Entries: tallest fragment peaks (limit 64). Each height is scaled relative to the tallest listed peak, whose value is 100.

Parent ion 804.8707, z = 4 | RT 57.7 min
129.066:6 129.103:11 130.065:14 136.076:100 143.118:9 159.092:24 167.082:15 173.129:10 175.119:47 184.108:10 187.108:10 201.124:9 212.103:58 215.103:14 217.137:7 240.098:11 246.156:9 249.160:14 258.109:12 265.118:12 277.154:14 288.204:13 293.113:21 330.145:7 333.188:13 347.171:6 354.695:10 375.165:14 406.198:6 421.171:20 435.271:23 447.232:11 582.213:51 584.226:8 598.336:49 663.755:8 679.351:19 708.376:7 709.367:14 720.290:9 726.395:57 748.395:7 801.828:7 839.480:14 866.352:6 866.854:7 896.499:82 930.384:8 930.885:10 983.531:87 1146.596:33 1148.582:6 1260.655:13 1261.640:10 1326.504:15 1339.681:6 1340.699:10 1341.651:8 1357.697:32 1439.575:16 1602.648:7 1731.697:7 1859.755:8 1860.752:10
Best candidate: CNSARVDSGCWM(+15.99)LYEQPNYSGLQYFLR
Confidence: moderate
Alternatives: CNSARVDSGCW(+15.99)MLYEQPNYSGLQYFLR [very weak]
The fragments leave the site open.
From protein: Gamma-crystallin D (CRYGD, P07320)
Position in protein: 33-59
Protein's organism: Homo sapiens
Precursor neutral mass: 3215.454 Da
Fragment annotation for the leading candidate:
- 136.08: imm Y
- 159.09: imm W
- 175.12: y1
- 184.11: internal-PN-CO
- 187.11: internal-VD-CO
- 212.10: internal-PN
- 215.10: internal-VD
- 249.16: internal-LY-CO
- 258.11: b5-NH3^2
- 265.12: internal-YE-CO
- 277.15: internal-LY
- 288.20: y2
- 293.11: internal-YE
- 375.17: internal-PNY
- 406.20: internal-LYE
- 421.17: internal-YEQ
- 435.27: y3
- 598.34: y4
- 663.76: b12^2
- 679.35: y11^2
- 709.37: y5-NH3
- 720.29: b13^2
- 726.40: y5
- 801.83: b14^2
- 839.48: y6
- 866.35: b15^2
- 866.85: b15^2 isotope
- 896.50: y7
- 930.38: b16^2
- 930.89: b16^2 isotope
- 983.53: y8
- 1146.60: y9
- 1326.50: b12
- 1339.68: y11-H2O
- 1357.70: y11
- 1439.58: b13
- 1602.65: b14
- 1731.70: b15
- 1859.76: b16
- 1860.75: b16 isotope

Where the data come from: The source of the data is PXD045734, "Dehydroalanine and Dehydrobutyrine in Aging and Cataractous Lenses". Sample species: Homo sapiens. Experimental condition: material: lens fiber cells; extract: urea-soluble fraction; lens region: inner nucleus. Protein cleavage by trypsin. The mass spectrometer used was Q Exactive, with HCD as the fragmentation method.